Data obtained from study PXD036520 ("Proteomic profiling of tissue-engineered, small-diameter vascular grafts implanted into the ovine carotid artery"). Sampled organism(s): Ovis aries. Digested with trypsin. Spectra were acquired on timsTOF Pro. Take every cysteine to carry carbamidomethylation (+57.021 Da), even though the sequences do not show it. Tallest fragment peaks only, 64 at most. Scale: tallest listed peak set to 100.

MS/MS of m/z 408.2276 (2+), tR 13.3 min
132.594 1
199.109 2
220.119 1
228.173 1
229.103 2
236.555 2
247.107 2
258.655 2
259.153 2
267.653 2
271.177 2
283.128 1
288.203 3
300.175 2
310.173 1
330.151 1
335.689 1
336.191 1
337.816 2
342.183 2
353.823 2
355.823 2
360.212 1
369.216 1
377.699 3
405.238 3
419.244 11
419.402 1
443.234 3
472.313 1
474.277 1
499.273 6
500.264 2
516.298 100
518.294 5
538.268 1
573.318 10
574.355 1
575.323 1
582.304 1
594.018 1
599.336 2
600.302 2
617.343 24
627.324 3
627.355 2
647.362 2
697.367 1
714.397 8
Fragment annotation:
ion	m/z
b2	199.109
int PM	229.103
y4++	258.655
y2-NH3	271.177
y2	288.203
y5-H2O++	300.175
int TPM	330.151
int PML	342.183
y3	419.244
int TPML	443.234
y4-NH3	499.273
y4	516.298
y5-H2O	599.336
y5	617.343
y6-NH3	697.367
y6	714.397
Top hit: TPTPMLR [high]
Modifications: none
Theoretical neutral mass: 814.4371 Da
Precursor error: +4.3 ppm
Intensity explained: 72%
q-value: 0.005
Termini: one end was not made by the enzyme
Residues whose order the peaks leave open: L6-R7